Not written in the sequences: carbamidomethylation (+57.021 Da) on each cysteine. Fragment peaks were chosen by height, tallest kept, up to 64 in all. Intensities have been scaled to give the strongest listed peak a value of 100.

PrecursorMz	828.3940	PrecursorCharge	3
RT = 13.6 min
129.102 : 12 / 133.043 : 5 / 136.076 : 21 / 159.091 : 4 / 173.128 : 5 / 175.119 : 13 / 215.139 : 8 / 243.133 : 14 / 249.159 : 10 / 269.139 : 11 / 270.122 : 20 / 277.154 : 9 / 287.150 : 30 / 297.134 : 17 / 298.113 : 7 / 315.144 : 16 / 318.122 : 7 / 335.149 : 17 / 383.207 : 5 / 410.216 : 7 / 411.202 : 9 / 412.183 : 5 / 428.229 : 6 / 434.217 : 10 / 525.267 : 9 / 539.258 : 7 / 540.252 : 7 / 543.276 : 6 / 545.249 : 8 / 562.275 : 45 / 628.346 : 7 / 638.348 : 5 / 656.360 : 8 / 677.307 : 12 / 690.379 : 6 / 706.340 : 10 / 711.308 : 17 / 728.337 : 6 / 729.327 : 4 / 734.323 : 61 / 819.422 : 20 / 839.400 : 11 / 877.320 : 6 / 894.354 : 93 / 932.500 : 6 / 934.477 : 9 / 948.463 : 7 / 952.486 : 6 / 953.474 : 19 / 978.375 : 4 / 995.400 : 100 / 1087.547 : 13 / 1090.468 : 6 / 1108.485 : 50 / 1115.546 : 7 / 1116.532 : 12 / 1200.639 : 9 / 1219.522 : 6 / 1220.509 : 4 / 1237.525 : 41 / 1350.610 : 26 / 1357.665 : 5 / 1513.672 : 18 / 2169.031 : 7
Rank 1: QWIEGDKLYLELTCGDQVCR, probability 0.99
Calculated mass: 2482.1621 Da
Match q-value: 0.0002
Observed mass: 2482.160 Da
Ions assigned:
995.400 → y8
894.354 → y7
734.323 → y6
1108.485 → y9
562.275 → y4
1237.525 → y10
287.150 → a2
1350.610 → y11
136.076 → Imm-Y
953.474 → b8-NH3
1513.672 → y12
335.149 → y2
711.308 → b6-H2O
297.134 → b2-H2O
315.144 → b2
243.133 → IE internal
175.119 → y1
677.307 → y5
1116.532 → b9-NH3
839.400 → b7-H2O
434.217 → y3
249.159 → LY-CO internal
411.202 → b3-NH3
277.154 → LY internal
215.139 → LT internal
545.249 → y4-NH3
410.216 → b3-H2O
2169.031 → y18
1115.546 → b9-H2O
539.258 → b4-H2O
318.122 → y2-NH3
428.229 → b3
877.320 → y7-NH3
952.486 → b8-H2O
1219.522 → y10-H2O
1090.468 → y9-H2O
133.043 → Imm-C(cam)
1357.665 → b11-H2O
978.375 → y8-NH3
1220.509 → y10-NH3
159.091 → Imm-W

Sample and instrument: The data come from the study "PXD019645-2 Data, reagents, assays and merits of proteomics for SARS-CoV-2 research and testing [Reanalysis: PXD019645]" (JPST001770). The protease here was trypsin. MS/MS acquired on Orbitrap Fusion Lumos.